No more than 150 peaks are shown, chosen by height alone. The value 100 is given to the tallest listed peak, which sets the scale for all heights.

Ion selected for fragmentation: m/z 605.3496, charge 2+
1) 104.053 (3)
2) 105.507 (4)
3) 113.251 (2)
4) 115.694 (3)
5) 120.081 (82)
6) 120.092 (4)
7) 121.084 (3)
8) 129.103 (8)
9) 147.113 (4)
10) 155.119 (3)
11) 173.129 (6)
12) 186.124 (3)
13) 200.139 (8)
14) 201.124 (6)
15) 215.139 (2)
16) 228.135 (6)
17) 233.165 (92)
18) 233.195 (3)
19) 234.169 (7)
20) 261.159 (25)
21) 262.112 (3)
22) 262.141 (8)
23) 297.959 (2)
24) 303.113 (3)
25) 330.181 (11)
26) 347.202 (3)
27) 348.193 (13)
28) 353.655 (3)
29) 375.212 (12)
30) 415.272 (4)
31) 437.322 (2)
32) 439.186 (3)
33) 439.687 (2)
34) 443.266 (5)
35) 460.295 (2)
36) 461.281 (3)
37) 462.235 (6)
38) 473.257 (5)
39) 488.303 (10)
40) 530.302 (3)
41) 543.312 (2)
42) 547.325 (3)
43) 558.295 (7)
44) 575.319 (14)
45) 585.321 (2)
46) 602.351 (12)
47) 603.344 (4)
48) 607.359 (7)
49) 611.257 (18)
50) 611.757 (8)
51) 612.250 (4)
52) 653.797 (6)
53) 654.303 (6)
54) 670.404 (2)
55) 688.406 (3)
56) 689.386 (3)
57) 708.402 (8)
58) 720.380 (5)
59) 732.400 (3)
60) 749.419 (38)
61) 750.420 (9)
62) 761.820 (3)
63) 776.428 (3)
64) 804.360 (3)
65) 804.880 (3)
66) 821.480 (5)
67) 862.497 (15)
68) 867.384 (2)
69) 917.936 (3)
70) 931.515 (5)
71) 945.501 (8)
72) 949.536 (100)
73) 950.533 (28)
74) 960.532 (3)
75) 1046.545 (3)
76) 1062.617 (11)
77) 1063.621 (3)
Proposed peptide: FLSLFNLLDK
Estimated probability: 99%
PTMs: none
Theoretical neutral mass: 1208.6805 Da
Intensity explained: 74%
Cleavages seen: 8 of 9
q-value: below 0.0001
Protein match: Uncharacterized protein (Celly_2673, F0RAC7)
Residues: 39-48
Organism: Cellulophaga lytica
Precursor neutral mass: 1208.685 Da
Residues the ladder does not order: none
Fragment annotation:
y1 147.113
y2 262.141
y4 488.303
y5 602.351
y6 749.419
y6^2 375.212
y7 862.497
y8 949.536
y9 1062.617
b2 261.159
b3 348.193
b4 461.281
y1-H2O 129.103
y5-NH3 585.321
y6-NH3 732.400
b3-H2O 330.181
b4-H2O 443.266
b8-NH3 931.515
b9-NH3 1046.545
a2 233.165
LS-CO internal 173.129
NL-CO internal 200.139
LS internal 201.124
NL internal 228.135
SLFN internal 462.235
Imm-F 120.081
Imm-F 13C 121.084
a2 13C 234.169
y6 13C 750.420
y8 13C 950.533
y9 13C 1063.621

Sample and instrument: The study's record names Cellulophaga lytica and Pseudosulfitobacter pseudonitzschiae. Conditions of this sample: material: cells from agar colonies; medium: RMAR agar (1.2% agar). Digestion of the proteins employed trypsin. Fragmentation was carried out by HCD, with Orbitrap Exploris 480 as the instrument.